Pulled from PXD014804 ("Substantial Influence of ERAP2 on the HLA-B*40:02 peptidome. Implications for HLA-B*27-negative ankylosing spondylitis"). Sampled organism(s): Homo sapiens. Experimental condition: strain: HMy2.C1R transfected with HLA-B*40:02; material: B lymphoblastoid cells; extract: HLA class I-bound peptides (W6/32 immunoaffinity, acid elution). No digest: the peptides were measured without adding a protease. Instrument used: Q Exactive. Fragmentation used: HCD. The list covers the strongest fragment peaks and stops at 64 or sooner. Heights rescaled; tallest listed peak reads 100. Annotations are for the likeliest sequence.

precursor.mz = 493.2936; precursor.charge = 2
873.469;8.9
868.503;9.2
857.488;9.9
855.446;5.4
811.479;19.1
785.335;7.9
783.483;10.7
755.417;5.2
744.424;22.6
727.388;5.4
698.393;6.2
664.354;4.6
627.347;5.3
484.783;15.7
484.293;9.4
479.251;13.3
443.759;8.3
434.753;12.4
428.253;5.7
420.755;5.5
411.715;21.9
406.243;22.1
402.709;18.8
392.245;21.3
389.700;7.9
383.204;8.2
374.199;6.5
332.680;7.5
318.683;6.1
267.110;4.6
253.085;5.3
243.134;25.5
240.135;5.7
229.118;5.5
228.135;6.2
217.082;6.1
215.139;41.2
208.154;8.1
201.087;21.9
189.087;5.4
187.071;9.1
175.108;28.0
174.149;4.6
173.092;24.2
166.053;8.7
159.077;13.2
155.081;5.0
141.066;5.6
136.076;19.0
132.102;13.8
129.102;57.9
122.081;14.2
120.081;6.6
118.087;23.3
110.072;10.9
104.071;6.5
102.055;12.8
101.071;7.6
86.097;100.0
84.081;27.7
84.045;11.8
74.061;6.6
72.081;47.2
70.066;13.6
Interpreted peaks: 118.087 = y1, 175.108 = y2, 857.488 = y9, 698.393 = b7, 811.479 = b8, 406.243 = b8²⁺, 868.503 = b9, 434.753 = b9²⁺, 240.135 = b2-H2O, 783.483 = a8, 484.293 = prec-H2O²⁺, 484.783 = prec-NH3²⁺, 228.135 = internal LGG, 72.081 = immonium V, 84.045 = immonium E-H2O, 84.081 = immonium K-NH3, 86.097 = immonium L/I, 102.055 = immonium E
Matches:
#1 KERLGGGLGV (prob. 0.90)
Mods: none | Elemental formula: C42H76N14O13 | Monoisotopic mass: 984.5716 Da | Bonds covered: 4 of 9 | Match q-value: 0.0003 | Taxon: Homo sapiens | Residues the ladder does not order: E2-G7